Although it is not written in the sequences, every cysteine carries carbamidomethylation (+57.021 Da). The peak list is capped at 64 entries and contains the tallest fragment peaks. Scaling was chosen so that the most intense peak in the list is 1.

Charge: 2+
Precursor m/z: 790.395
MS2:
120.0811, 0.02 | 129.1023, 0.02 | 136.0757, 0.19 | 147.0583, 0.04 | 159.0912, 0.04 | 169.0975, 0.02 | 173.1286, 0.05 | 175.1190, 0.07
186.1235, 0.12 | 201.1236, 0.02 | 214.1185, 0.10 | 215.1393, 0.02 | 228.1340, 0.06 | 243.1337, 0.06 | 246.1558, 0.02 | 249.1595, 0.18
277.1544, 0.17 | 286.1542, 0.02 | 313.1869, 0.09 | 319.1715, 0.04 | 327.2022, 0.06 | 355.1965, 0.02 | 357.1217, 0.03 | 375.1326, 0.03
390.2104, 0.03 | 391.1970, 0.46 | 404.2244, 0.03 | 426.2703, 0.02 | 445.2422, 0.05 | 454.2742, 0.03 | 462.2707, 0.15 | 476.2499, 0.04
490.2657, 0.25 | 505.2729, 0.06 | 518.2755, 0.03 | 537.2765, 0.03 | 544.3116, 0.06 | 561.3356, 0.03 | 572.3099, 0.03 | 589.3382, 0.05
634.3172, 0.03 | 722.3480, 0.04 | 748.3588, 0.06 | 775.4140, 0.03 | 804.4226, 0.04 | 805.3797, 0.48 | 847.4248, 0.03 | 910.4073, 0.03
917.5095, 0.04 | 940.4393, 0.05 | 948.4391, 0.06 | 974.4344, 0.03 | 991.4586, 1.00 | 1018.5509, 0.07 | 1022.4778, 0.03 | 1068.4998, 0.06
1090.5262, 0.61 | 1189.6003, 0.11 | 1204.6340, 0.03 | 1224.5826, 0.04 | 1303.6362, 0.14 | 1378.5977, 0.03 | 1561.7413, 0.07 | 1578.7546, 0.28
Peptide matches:
1. YLNVVWGNETSAAR 99%
PTMs: none
Elemental formula: C70H106N20O22
Monoisotopic mass: 1578.7791 Da
Intensity explained: 75%
Bonds covered: 11 of 13
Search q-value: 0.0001
Observed mass: 1578.775 Da
Order taken from the database: Y1-L2, S11-A12
Fragment annotation: 991.4586 (y9); 1090.5262 (y10); 805.3797 (y8); 391.1970 (b3); 490.2657 (b4); 136.0757 (immonium Y); 249.1595 (a2); 277.1544 (b2); 462.2707 (a4); 1303.6362 (y12); 186.1235 (int NV-CO); 1189.6003 (y11); 214.1185 (int NV); 313.1869 (int NVV); 175.1190 (y1); 505.2729 (y5); 748.3588 (y7); 327.2022 (int LNV); 228.1340 (int LN); 589.3382 (b5); 159.0912 (immonium W); 974.4344 (y9-NH3); 561.3356 (a5); 634.3172 (y6); 775.4140 (b6); 404.2244 (y4); 572.3099 (b5-NH3); 286.1542 (int VW); 426.2703 (int LNVV); 246.1558 (y2)

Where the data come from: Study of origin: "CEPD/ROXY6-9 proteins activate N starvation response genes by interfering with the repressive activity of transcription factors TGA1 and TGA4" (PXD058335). Organism of origin: Arabidopsis thaliana. Sample conditions: strain: Col-0; material: root; treatment: biotin 150 µM, 1 h; extract: streptavidin pull-down of biotinylated proteins. Digestion was done with trypsin. Instrument = Q Exactive HF. Fragment peaks have been charge-reduced to 1+ wherever their charge could be determined.